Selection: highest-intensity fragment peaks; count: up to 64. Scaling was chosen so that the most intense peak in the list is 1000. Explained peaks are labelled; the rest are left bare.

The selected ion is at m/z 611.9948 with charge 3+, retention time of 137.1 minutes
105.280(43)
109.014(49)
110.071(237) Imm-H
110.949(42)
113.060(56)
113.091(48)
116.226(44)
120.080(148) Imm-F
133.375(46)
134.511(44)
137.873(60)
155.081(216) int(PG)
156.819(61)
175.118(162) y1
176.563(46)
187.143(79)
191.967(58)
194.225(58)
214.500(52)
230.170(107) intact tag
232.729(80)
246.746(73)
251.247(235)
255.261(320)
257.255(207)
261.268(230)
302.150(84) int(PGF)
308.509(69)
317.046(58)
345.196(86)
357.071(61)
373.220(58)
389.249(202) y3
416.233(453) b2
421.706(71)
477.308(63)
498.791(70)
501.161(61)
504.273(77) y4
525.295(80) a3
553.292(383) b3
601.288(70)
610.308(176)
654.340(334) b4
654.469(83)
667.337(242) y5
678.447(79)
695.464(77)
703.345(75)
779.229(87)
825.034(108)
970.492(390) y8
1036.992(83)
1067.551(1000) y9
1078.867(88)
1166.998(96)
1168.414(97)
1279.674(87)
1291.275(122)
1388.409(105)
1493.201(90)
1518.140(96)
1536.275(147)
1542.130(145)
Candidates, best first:
* (tmt)-ADHTLPGFVYDTIR (prob. 0.99)
Mods: a TMT 6/10/11-plex tag on the N-terminus | Elemental formula: C81[13C]4H129N20[15N]O24 | Calculated monoisotopic mass: 1832.9624 Da | Mass error: +0.1 ppm | Explained intensity: 48% | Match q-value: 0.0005 | Protein match: Programmed cell death protein 10 (MGAL_10B022783, A0A8B6FQT3) | Species: Mytilus galloprovincialis | Measured neutral mass: 1832.963 Da | Order not fixed by the main ion series: A1-D2, G7-V9, T12-I13

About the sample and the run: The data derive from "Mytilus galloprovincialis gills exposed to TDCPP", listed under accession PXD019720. Sample species: Mytilus galloprovincialis. The sample: run type: fraction series; material: gills; mixed conditions: control, solvent control (acetone) and TDCPP 10 µg/L at 7 and 28 days; extract: high pH reversed-phase peptide fraction; fraction: fraction 4. Proteins were proteolysed with trypsin. Measurements were performed with LTQ Orbitrap Elite as the instrument.